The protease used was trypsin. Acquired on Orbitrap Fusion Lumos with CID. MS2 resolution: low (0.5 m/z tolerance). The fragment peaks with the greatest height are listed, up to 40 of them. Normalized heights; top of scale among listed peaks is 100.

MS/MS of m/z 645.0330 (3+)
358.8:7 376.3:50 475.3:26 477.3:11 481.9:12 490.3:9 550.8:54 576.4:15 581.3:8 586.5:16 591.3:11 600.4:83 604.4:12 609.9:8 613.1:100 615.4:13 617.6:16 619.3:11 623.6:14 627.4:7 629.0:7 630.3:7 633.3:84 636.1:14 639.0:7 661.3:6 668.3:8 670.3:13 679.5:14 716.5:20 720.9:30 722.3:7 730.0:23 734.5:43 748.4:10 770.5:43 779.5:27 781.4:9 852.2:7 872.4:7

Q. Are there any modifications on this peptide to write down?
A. Yes, this peptide carries a TMT 6/10/11-plex tag on the N-terminus, oxidation on M8 and a TMT 6/10/11-plex tag on K14.

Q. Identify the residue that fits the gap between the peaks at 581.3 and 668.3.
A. The gap comes to 87.0. The residue that fits is serine (S), residue mass 87.0.

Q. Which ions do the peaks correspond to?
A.
* 376.3 = y1
* 475.3 = y2
* 477.3 = b7++
* 481.9 = y7-H2O++
* 550.8 = b8++
* 576.4 = y3
* 581.3 = b3
* 591.3 = b9-H2O++
* 600.4 = b9++
* 615.4 = y4-H2O
* 633.3 = y10++ or y4
* 639.0 = precursor-H2O+++
* 668.3 = b4
* 670.3 = b11-H2O++
* 679.5 = b11++
* 716.5 = y5-H2O
* 720.9 = b12-H2O++
* 730.0 = b12++
* 734.5 = y5
* 770.5 = b13-H2O++
* 779.5 = b13++
* 781.4 = b5

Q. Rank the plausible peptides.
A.
  [TMT6plex]-HTLSIGDM[Oxidation]VTGTVK[TMT6plex] (0.99)

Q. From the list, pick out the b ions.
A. b3, b4, b5, b7, b8, b9, b11, b12 and b13.

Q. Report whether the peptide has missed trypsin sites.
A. None.

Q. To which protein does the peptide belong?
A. Protein RRP5 homolog (PDCD11, Q14690), residues 1031 to 1044.